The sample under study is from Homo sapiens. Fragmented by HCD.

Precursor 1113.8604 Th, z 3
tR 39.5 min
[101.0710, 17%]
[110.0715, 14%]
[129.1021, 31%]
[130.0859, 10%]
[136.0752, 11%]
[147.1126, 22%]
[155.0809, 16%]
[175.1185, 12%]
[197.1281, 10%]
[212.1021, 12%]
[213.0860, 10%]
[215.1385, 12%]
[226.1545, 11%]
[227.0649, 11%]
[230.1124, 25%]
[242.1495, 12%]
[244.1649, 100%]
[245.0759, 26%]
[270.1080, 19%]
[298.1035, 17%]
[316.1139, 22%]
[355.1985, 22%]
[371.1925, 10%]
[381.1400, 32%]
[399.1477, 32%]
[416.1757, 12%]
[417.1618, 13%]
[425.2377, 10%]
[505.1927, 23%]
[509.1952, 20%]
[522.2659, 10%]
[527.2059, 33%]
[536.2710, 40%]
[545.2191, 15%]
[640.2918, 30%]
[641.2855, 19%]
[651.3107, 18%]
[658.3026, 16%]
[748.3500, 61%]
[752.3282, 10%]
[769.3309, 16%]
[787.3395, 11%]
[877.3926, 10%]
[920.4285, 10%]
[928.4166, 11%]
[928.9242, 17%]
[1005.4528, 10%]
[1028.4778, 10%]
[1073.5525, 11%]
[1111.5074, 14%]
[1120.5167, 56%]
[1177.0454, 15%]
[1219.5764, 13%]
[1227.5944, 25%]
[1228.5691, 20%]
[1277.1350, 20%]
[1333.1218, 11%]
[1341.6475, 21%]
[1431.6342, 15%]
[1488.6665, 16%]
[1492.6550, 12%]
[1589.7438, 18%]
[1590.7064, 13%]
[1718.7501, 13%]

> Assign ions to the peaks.
147.1126 is y(1)+ +K | 244.1649 is y(2)+ +P | 536.2710 is y(4)+ +YE | 748.3500 is y(6)+ +PD | 877.3926 is y(7)+ +E | 1005.4528 is y(8)+ +Q | 1219.5764 is y(10)+ +TI | 1488.6665 is y(13)+ +GPD | 1589.7438 is y(14)+ +T | 1718.7501 is y(15)+ +E | 928.4166 is y(16)++ +H | 1028.4778 is y(18)++ +SI | 1120.5167 is y(20)++ +PS | 1177.0454 is y(21)++ +L | 1227.5944 is y(22)++ +T | 1277.1350 is y(23)++ +V | 1341.6475 is y(24)++ +E | 245.0759 is b(2)+ +ED | 316.1139 is b(3)+ +A | 417.1618 is b(4)+ +T | 545.2191 is b(5)+ +Q | 658.3026 is b(6)+ +L | 787.3395 is b(7)+ +E | 1111.5074 is b(21)++ | 129.1021 is y(1)-H2O+ | 130.0859 is y(1)-NH3+ | 226.1545 is y(2)-H2O+ | 355.1985 is y(3)-H2O+ | 1333.1218 is y(24)-NH3++ | 227.0649 is b(2)-H2O+ | 298.1035 is b(3)-H2O+ | 399.1477 is b(4)-H2O+ | 527.2059 is b(5)-H2O+ | 640.2918 is b(6)-H2O+ | 641.2855 is b(6)-NH3+ | 769.3309 is b(7)-H2O+ | 155.0809 is int. GP | 197.1281 is int. TL-H2O | 212.1021 is int. TQ-H2O | 213.0860 is int. PD | 215.1385 is int. TL | 230.1124 is int. TQ | 242.1495 is int. QL | 270.1080 is int. GPD | 371.1925 is int. QLE | 416.1757 is int. DATQ | 505.1927 is int. EPDY | 522.2659 is int. PSSIH | 651.3107 is int. PSSIHE | 101.0710 is imm. Q | 110.0715 is imm. H | 136.0752 is imm. Y | 928.9242 is y(16)++ M+1

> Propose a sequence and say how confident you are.
EDATQLEVTLPSSIHETGPDTIQEPDYEPK
Confidence: secure

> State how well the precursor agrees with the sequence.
-2.5 ppm, based on a calculated m/z of 1113.8632.